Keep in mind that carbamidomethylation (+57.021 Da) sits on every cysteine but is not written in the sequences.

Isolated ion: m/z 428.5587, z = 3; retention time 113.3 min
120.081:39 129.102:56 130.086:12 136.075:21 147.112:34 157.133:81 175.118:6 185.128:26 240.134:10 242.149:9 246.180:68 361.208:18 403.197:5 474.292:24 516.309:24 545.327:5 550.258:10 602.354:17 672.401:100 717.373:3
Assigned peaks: 147.112 y1 +K | 246.180 y2 +V | 361.208 y3 +D | 474.292 y4 +L | 545.327 y5 +A | 602.354 y6 +G | 717.373 y7 +D | 129.102 y1-H2O | 130.086 y1-NH3 | 240.134 b2-NH3 | 120.081 b2-H2O(2+) | 403.197 b3-NH3 | 550.258 b4-NH3 | 157.133 int. AL-CO | 185.128 int. AL | 242.149 int. GAL | 136.075 immonium Y
Shortlist:
  QKYFDGALDVK, 0.99
Modified residues: none; Chemical formula: C59H90N14O18; Error: -1.2 ppm; Cleavages seen: 7 of 10; Order not fixed by the main ion series: Q1-F4

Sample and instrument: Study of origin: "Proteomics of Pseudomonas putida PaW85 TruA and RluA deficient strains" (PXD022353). Biological source: Pseudomonas putida KT2440. Conditions of this sample: strain: PaW85 (KT2440 isogenic); material: whole cells; genotype: truA deletion; medium: M9 glucose + casamino acids; time: mid-log phase. Proteolytic enzyme: trypsin. Instrument: LTQ Orbitrap XL.